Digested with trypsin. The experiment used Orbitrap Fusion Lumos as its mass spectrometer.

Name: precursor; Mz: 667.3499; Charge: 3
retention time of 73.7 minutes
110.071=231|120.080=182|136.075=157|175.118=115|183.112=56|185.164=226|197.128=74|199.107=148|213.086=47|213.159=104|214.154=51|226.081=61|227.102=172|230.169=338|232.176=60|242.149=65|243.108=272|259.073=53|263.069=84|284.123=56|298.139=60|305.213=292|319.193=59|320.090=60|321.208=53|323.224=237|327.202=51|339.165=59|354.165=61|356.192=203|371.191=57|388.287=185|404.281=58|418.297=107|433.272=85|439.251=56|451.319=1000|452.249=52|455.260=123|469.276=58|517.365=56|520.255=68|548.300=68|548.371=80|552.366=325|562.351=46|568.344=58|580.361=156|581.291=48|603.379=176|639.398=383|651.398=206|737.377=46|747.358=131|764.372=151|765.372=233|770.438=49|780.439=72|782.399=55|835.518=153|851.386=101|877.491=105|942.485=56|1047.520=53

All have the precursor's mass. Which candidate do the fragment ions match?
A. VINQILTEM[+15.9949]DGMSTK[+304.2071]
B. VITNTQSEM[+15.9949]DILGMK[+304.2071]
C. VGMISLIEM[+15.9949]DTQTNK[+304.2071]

Answer: A
Matching b and y ions: 9 for A, 3 for B and 1 for C.

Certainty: 98%
Peak identities:
a2: 185.164
b2: 213.159
whole tag: 305.213
int. M[+15.9949]DG: 320.090
b3: 327.202
int. INQ: 356.192
y1: 451.319
b4: 455.260
int. INQI: 469.276
y2: 552.366
b5: 568.344
y3: 639.398
y4: 770.438
y6: 942.485